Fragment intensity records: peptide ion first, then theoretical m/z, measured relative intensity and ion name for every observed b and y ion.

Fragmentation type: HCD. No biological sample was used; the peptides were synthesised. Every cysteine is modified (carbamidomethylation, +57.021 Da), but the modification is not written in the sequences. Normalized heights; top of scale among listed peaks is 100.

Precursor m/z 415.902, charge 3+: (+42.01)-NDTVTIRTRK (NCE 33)
* [147.113, 2%] y1
* [272.088, 5%] b2
* [280.685, 3%] y4²⁺
* [303.214, 1%] y2
* [337.227, 9%] y5²⁺
* [387.751, 69%] y6²⁺
* [404.262, 4%] y3
* [437.285, 100%] y7²⁺
* [487.809, 54%] y8²⁺
* [545.322, 81%] y9²⁺

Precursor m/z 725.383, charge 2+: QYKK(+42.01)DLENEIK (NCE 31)
* [147.113, 71%] y1
* [260.197, 72%] y2
* [292.129, 10%] b2
* [389.239, 11%] y3
* [420.224, 11%] b3
* [474.245, 3%] b7²⁺
* [503.282, 37%] y4
* [579.822, 66%] y9²⁺
* [590.330, 10%] b4
* [595.788, 11%] b9²⁺
* [632.325, 32%] y5
* [652.330, 5%] b10²⁺
* [661.354, 24%] y10²⁺
* [705.357, 4%] b5
* [745.409, 49%] y6
* [860.436, 86%] y7
* [1030.542, 100%] y8
* [1158.636, 65%] y9
* [1190.569, 10%] b9
* [1321.700, 5%] y10

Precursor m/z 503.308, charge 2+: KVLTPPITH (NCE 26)
* [156.077, 33%] y1
* [228.171, 16%] b2
* [257.124, 17%] y2
* [282.661, 2%] y5²⁺
* [341.255, 10%] b3
* [442.302, 18%] b4
* [467.261, 6%] y4
* [539.355, 1%] b5
* [564.314, 100%] y5
* [665.362, 35%] y6
* [749.492, 12%] b7
* [778.446, 56%] y7
* [850.540, 21%] b8
* [877.514, 29%] y8

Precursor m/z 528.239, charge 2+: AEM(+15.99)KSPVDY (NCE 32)
* [182.081, 99%] y1
* [201.087, 42%] b2
* [282.128, 2%] b5²⁺
* [297.108, 100%] y2
* [330.655, 19%] b6²⁺
* [348.122, 21%] b3
* [380.189, 2%] b7²⁺
* [396.177, 2%] y3
* [437.702, 8%] b8²⁺
* [476.217, 25%] b4
* [493.229, 25%] y4
* [563.249, 41%] b5
* [580.261, 11%] y5
* [660.302, 8%] b6
* [708.356, 15%] y6
* [759.371, 28%] b7
* [855.392, 23%] y7
* [874.398, 17%] b8

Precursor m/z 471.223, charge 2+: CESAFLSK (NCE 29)
* [147.113, 17%] y1
* [234.145, 52%] y2
* [290.081, 29%] b2
* [347.229, 26%] y3
* [377.113, 9%] b3
* [448.150, 5%] b4
* [494.297, 25%] y4
* [565.334, 15%] y5
* [595.218, 4%] b5
* [652.366, 100%] y6
* [708.302, 1%] b6
* [781.409, 23%] y7

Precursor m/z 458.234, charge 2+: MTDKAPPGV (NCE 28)
* [118.086, 8%] y1
* [233.095, 14%] b2
* [272.160, 17%] y3
* [322.657, 11%] b6²⁺
* [348.122, 1%] b3
* [369.213, 100%] y4
* [371.184, 3%] b7²⁺
* [392.714, 3%] y8²⁺
* [399.694, 1%] b8²⁺
* [440.250, 9%] y5
* [476.217, 4%] b4
* [547.254, 13%] b5
* [568.345, 6%] y6
* [644.307, 14%] b6
* [683.372, 37%] y7
* [784.420, 44%] y8
* [798.381, 11%] b8